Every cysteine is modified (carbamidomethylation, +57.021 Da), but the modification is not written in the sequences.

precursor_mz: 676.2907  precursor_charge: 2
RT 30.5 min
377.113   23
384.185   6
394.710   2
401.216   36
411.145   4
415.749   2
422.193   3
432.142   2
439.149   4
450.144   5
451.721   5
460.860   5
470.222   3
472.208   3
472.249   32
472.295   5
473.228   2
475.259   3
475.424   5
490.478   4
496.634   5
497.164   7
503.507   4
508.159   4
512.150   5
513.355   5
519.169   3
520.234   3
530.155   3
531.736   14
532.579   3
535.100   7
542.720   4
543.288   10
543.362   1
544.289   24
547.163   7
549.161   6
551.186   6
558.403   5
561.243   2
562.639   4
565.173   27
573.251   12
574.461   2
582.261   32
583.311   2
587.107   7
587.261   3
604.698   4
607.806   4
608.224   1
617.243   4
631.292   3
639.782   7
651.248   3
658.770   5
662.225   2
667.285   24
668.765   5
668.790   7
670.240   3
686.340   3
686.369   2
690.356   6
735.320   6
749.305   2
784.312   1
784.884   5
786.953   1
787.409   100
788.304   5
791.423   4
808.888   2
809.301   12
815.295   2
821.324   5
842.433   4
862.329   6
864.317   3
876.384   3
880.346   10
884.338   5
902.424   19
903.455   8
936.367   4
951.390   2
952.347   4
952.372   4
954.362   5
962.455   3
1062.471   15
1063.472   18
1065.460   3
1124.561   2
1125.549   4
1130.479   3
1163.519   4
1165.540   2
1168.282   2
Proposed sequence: GMTCDPFAAPER
Conf.: 99%
Other candidates: none found
Explained intensity: 58%
Backbone bonds with an ion: 8 of 11
Observed mass: 1350.567 Da
Stretches of unproven order: G1-M2, P10-R12
Fragment ions: 377.113 -> internal TCD | 384.185 -> y3-NH3 | 401.216 -> y3 | 432.142 -> b4-H2O | 450.144 -> b4 | 451.721 -> y8²⁺ | 472.249 -> y4 | 531.736 -> y9²⁺ | 543.288 -> y5 | 547.163 -> b5-H2O | 565.173 -> b5 | 573.251 -> y10-H2O²⁺ | 582.261 -> y10²⁺ | 662.225 -> b6 | 667.285 -> p-H2O²⁺ | 690.356 -> y6 | 787.409 -> y7 | 809.301 -> b7 | 862.329 -> b8-H2O | 880.346 -> b8 | 902.424 -> y8 | 1062.471 -> y9 | 1063.472 -> y9 13C | 1163.519 -> y10

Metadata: The sample material stems from Caulobacter vibrioides NA1000. Cleaved with trypsin. Note that the instrument was timsTOF Pro.